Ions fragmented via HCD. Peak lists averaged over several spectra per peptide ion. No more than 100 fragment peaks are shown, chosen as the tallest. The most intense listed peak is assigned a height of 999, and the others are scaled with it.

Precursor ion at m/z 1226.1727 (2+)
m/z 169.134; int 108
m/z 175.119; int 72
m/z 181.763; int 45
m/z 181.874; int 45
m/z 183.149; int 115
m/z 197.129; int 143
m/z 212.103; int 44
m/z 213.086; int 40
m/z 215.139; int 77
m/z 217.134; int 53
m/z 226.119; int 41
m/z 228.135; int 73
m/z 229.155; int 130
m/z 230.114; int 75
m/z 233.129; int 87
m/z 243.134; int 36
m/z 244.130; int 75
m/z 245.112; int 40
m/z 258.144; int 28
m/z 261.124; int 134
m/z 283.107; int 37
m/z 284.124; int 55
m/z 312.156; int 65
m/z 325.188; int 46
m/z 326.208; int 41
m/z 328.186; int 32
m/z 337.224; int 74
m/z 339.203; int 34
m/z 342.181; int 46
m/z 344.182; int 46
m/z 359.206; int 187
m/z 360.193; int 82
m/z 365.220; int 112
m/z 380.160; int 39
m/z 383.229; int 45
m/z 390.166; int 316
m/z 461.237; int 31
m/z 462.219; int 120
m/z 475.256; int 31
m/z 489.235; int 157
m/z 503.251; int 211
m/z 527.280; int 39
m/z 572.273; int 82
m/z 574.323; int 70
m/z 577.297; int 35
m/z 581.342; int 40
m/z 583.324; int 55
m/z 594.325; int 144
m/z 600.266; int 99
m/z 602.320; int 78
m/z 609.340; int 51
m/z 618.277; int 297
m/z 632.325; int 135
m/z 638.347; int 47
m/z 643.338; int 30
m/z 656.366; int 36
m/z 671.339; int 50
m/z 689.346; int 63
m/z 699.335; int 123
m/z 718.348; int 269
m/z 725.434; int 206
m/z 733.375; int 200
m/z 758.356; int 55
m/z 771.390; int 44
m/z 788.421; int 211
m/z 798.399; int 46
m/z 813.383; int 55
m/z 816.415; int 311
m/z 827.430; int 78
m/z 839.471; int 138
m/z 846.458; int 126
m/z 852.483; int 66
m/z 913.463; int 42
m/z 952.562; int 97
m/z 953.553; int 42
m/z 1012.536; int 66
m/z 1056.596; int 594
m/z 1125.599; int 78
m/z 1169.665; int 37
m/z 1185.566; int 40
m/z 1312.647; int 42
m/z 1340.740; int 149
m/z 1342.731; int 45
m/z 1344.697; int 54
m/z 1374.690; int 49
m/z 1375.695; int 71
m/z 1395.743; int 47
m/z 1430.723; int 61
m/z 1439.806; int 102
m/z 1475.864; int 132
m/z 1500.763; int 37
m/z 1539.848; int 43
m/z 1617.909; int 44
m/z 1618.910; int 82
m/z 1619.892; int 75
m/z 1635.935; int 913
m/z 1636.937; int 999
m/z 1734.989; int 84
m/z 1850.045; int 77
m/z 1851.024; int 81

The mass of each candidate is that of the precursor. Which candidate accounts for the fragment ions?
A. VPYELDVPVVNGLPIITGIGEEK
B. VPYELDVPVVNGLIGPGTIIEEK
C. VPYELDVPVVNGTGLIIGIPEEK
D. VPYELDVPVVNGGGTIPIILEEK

VPYELDVPVVNGLPIITGIGEEK, choice A.

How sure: near certain, 99%
Fragment assignments: [(462.22, "y4"), (632.33, "y6"), (733.38, "y7"), (846.46, "y8"), (1056.60, "y10"), (1340.74, "y13"), (1439.81, "y14"), (1635.94, "y16"), (1734.99, "y17"), (1850.05, "y18"), (197.13, "b2"), (360.19, "b3"), (489.24, "b4"), (602.32, "b5"), (816.42, "b7"), (913.46, "b8"), (1012.54, "b9"), (1395.74, "b13"), (258.14, "y2-H2O"), (1617.91, "y16-H2O"), (1618.91, "y16-NH3"), (342.18, "b3-H2O"), (699.34, "b6-H2O"), (798.40, "b7-H2O"), (169.13, "a2"), (461.24, "a4"), (574.32, "a5"), (788.42, "a7"), (228.14, "internal-GIG"), (312.16, "internal-DVP"), (328.19, "internal-LDV"), (390.17, "internal-PYE"), (503.25, "internal-PYEL"), (618.28, "internal-PYELD"), (1619.89, "y16-NH3 iso1"), (1636.94, "y16 iso1"), (1851.02, "y18 iso1")]